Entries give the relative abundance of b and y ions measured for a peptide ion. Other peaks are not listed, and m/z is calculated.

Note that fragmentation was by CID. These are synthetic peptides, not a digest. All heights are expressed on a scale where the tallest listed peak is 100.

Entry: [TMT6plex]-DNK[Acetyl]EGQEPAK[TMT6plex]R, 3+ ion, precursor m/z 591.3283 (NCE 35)
175.119=3 "y1"
266.692=1 "y2(2+)"
315.176=8 "b3(2+)"
345.197=16 "b1"
350.737=100 "y4(2+)"
379.698=3 "b4(2+)"
408.208=3 "b5(2+)"
415.258=3 "y5(2+)"
459.240=7 "b2"
472.238=5 "b6(2+)"
479.288=3 "y6(2+)"
507.798=73 "y7(2+)"
532.377=2 "y2"
536.759=4 "b7(2+)"
572.320=17 "y8(2+)"
585.285=11 "b8(2+)"
603.414=2 "y3"
629.346=19 "b3"
657.372=11 "y9(2+)"
700.467=17 "y4"
714.394=66 "y10(2+)"
758.388=51 "b4"
799.433=43 "b10(2+)"
815.410=10 "b5"
829.509=3 "y5"
943.468=12 "b6"
1014.589=4 "y7"
1072.511=34 "b7"
1143.632=1 "y8"
1240.601=1 "b9"

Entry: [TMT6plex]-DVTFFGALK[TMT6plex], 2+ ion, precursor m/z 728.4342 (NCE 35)
345.197=73 "b1"
376.276=58 "y1"
444.266=48 "b2"
489.360=45 "y2"
545.313=53 "b3"
560.397=24 "y3"
617.418=100 "y4"
692.382=64 "b4"
764.487=92 "y5"
839.450=63 "b5"
896.472=31 "b6"
911.555=65 "y6"
967.509=51 "b7"
1012.603=94 "y7"
1080.593=43 "b8"
1111.671=44 "y8"

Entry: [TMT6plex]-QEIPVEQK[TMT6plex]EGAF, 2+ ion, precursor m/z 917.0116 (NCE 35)
358.229=13 "b1"
487.271=64 "b2"
600.355=50 "b3"
673.880=1 "y10(2+)"
697.408=5 "b4"
705.922=12 "b8(2+)"
770.443=40 "b9(2+)"
780.445=7 "y5"
796.477=8 "b5"
798.953=18 "b10(2+)"
834.472=49 "b11(2+)"
925.519=5 "b6"
1037.547=9 "y7"
1053.578=4 "b7"
1136.615=2 "y8"
1233.668=100 "y9"
1346.752=17 "y10"
1475.794=9 "y11"

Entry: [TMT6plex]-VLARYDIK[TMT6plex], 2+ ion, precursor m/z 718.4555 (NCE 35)
329.239=7 "b1"
376.276=20 "y1"
442.323=4 "b2"
474.279=10 "b6(2+)"
489.360=100 "y2"
497.798=1 "y6(2+)"
513.360=4 "b3"
530.821=3 "b7(2+)"
554.340=3 "y7(2+)"
604.387=7 "y3"
669.461=16 "b4"
767.450=7 "y4"
832.524=2 "b5"
923.551=2 "y5"
947.551=90 "b6"
994.588=3 "y6"
1060.635=9 "b7"
1107.672=7 "y7"

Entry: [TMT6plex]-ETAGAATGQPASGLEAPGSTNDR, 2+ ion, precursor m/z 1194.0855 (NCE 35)
359.213=4 "b1"
404.189=1 "y3"
460.260=8 "b2"
505.237=3 "y4"
531.298=12 "b3"
588.319=19 "b4"
592.269=3 "y5"
649.290=5 "y6"
659.356=32 "b5"
686.329=4 "y14(2+)"
730.393=35 "b6"
746.343=68 "y7"
817.380=58 "y8"
831.441=20 "b7"
888.462=13 "b8"
928.940=3 "y20(2+)"
946.422=15 "y9"
1016.521=100 "b9"
1059.506=6 "y10"
1113.574=4 "b10"
1116.528=18 "y11"
1184.611=3 "b11"
1203.560=11 "y12"
1271.643=10 "b12"
1274.597=5 "y13"
1328.664=8 "b13"
1371.650=98 "y14"
1441.748=12 "b14"
1499.708=3 "y15"
1556.730=22 "y16"
1570.791=40 "b15"
1641.828=40 "b16"
1657.778=17 "y17"
1728.815=13 "y18"
1795.902=1 "b18"
1799.852=4 "y19"
1856.873=10 "y20"
1882.934=2 "b19"
1927.910=6 "y21"

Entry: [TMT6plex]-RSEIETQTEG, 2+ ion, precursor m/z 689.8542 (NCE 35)
306.130=2 "y3"
386.271=2 "b1"
422.740=13 "b5(2+)"
434.188=1 "y4"
473.303=7 "b2"
535.236=3 "y5"
537.293=32 "b7(2+)"
587.817=38 "b8(2+)"
602.346=6 "b3"
652.338=100 "b9(2+)"
664.278=2 "y6"
715.430=7 "b4"
844.473=17 "b5"
945.520=5 "b6"
1073.579=10 "b7"
1174.627=2 "b8"

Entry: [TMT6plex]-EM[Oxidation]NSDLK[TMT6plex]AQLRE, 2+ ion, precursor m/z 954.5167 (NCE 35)
359.213=6 "b1"
417.246=2 "y3"
487.303=1 "y6(2+)"
543.845=14 "y7(2+)"
545.304=4 "y4"
601.359=1 "y8(2+)"
616.341=8 "y5"
620.291=2 "b3"
644.875=1 "y9(2+)"
701.896=3 "y10(2+)"
707.323=1 "b4"
775.414=9 "y11(2+)"
802.940=2 "b10(2+)"
822.350=40 "b5"
880.990=25 "b11(2+)"
935.434=2 "b6"
973.599=5 "y6"
1086.683=100 "y7"
1201.710=5 "y8"
1288.742=5 "y9"
1292.692=3 "b7"
1363.729=1 "b8"
1402.785=5 "y10"
1491.788=1 "b9"
1549.821=2 "y11"

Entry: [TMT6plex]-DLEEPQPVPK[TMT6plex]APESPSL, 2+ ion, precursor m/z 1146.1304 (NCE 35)
345.197=7 "b1"
458.281=13 "b2"
700.351=5 "y7"
716.366=100 "b4"
788.451=1 "y13(2+)"
796.458=22 "b10(2+)"
813.419=7 "b5"
831.977=21 "b11(2+)"
880.503=2 "b12(2+)"
941.478=49 "b6"
945.025=32 "b13(2+)"
988.541=18 "b14(2+)"
1037.067=2 "b15(2+)"
1038.531=12 "b7"
1057.609=3 "y8"
1080.583=2 "b16(2+)"
1137.599=2 "b8"
1154.662=85 "y9"
1253.730=3 "y10"
1350.783=38 "y11"
1575.894=44 "y13"
1591.910=11 "b10"
1662.947=18 "b11"
1704.937=5 "y14"
1833.980=2 "y15"
1947.064=3 "y16"

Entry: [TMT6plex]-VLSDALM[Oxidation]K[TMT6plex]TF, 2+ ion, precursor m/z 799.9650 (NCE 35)
329.239=33 "b1"
442.323=17 "b2"
635.849=33 "y9(2+)"
644.382=100 "b4"
715.419=17 "b5"
717.426=50 "b9(2+)"
828.503=17 "b6"
955.548=50 "y6"
1270.691=17 "y9"

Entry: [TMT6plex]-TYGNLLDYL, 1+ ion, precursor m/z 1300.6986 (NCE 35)
494.281=3 "b2"
551.303=2 "b3"
665.346=13 "b4"
750.403=6 "y6"
778.430=18 "b5"
891.514=18 "b6"
970.488=1 "y8"
1006.541=100 "b7"
1169.604=38 "b8"

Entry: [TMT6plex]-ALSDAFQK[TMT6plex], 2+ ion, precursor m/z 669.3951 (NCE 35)
301.207=21 "b1"
376.276=17 "y1"
414.291=18 "b2"
501.323=8 "b3"
504.334=15 "y2"
519.295=3 "y7(2+)"
616.350=100 "b4"
651.403=18 "y3"
687.387=16 "b5"
722.440=94 "y4"
834.456=16 "b6"
837.467=15 "y5"
924.499=35 "y6"
962.514=17 "b7"
1037.583=25 "y7"